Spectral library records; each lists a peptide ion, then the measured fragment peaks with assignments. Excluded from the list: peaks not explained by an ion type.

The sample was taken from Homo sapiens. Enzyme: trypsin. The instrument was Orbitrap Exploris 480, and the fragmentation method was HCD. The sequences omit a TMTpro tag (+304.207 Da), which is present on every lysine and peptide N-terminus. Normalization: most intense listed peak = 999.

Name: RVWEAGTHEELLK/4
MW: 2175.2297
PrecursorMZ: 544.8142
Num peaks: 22
110.07 771 imm H
259.09 81 internal-EE
305.21 99 cleaved tag
414.56 330 b8^3+
438.26 44 b4^2+
451.32 716 y1
457.58 615 b9^3+
500.59 999 b10^3+
502.29 105 b6^2+
538.28 131 b11^3+
540.31 44 precursor-H2O^4+
552.81 681 b7^2+
564.40 580 y2
607.34 157 y8-NH3^2+
612.33 52 b8-H2O^2+
621.34 430 b8^2+
677.49 207 y3
685.86 170 b9^2+
750.38 236 b10^2+
806.53 103 y4
806.92 45 b11^2+
1104.61 74 b7
Probability correct: 0.99

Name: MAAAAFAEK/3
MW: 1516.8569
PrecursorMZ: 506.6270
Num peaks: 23
120.08 999 imm F
173.09 44 internal-AE-CO
191.12 111 internal-AF-CO
201.09 35 internal-AE
219.11 69 internal-AF
281.68 51 y2-H2O^2+
305.21 43 cleaved tag
408.26 13 a1
436.25 74 b1
451.32 343 y1
550.33 22 a3
562.35 67 y2-H2O
578.33 363 b3
580.36 340 y2
621.37 33 a4
633.39 16 y3-H2O
649.36 597 b4
651.40 273 y3
692.41 38 a5
720.40 683 b5
798.47 52 y4
839.47 11 a6
867.47 40 b6
Probability correct: 0.99

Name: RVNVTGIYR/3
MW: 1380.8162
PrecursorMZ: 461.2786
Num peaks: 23
112.09 220 imm R-NH3
136.08 925 imm Y
158.09 252 y1-NH3
175.12 999 y1
214.12 72 internal-VN
231.16 122 b1^2+
305.21 97 cleaved tag
321.16 429 y2-NH3
338.18 152 y2
451.27 78 y3
455.28 70 precursor-H2O^3+
466.29 628 b6^2+
508.29 482 y4
522.83 466 b7^2+
543.36 222 b2-NH3
604.36 75 b8^2+
609.34 744 y5
657.40 387 b3-NH3
708.40 268 y6
805.42 110 y7-NH3
822.45 405 y7
921.51 592 y8
931.56 205 b6
Probability correct: 0.99